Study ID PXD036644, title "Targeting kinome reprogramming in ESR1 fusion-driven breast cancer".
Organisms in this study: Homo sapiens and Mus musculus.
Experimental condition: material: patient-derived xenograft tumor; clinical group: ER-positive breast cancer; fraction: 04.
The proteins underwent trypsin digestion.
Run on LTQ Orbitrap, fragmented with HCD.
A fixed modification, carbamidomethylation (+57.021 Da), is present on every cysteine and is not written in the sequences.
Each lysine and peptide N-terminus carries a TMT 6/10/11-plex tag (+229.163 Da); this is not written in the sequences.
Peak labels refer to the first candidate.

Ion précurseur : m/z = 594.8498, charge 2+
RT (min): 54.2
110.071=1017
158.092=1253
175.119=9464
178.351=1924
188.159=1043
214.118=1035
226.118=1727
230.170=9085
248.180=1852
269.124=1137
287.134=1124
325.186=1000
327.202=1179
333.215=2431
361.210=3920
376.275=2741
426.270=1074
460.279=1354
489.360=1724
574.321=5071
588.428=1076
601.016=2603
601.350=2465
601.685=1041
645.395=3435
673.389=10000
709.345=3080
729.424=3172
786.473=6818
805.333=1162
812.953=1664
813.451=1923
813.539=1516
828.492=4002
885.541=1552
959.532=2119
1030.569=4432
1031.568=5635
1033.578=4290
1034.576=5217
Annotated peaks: y1+ +R (175.12) | y7+ (729.42) | y8+ +V (828.49) | b1+ +M (361.21) | b2+ +V (460.28) | b4+ +GG (574.32) | b5+ +V (673.39) | b6+ +L (786.47) | b7+ +V (885.54) | y1-NH3+ (158.09) | y2-NH3+ (287.13) | a1+ (333.22) | a5+ (645.40) | int VGG (214.12) | int GGVL (327.20) | whole tag (230.17)
Peptide: MVGGVLVER
Assignment confidence: almost certain, 99%
Modified residues: only the fixed ones | Chemical formula: C49[13C]4H94N13[15N]O14S | Explained intensity: 55% | Bonds covered: 7 of 8 | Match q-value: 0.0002 | Precursor neutral mass: 1187.685 Da | Order not shown by the fragments: none